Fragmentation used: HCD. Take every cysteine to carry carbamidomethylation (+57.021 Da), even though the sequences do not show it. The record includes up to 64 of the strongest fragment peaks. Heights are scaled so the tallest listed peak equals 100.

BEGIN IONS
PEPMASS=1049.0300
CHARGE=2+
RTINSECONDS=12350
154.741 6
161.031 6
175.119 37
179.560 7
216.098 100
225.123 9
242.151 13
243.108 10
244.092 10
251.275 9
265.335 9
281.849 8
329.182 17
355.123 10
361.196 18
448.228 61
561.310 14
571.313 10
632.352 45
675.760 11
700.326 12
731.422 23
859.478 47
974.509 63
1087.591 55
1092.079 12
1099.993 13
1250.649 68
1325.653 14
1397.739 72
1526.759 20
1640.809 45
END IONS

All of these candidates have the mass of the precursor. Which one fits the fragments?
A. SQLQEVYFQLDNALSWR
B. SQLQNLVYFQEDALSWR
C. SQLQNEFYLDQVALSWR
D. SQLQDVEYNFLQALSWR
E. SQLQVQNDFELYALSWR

Pick C, SQLQNEFYLDQVALSWR.

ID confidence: 99%
Fragment assignments:
- 216.098: b2
- 1397.739: y11
- 1250.649: y10
- 974.509: y8
- 448.228: y3
- 1087.591: y9
- 859.478: y7
- 632.352: y5
- 1640.809: y13
- 175.119: y1
- 731.422: y6
- 1526.759: y12
- 361.196: y2
- 329.182: b3
- 561.310: y4
- 242.151: int QL
- 700.326: b6
- 243.108: int QN
- 244.092: int NE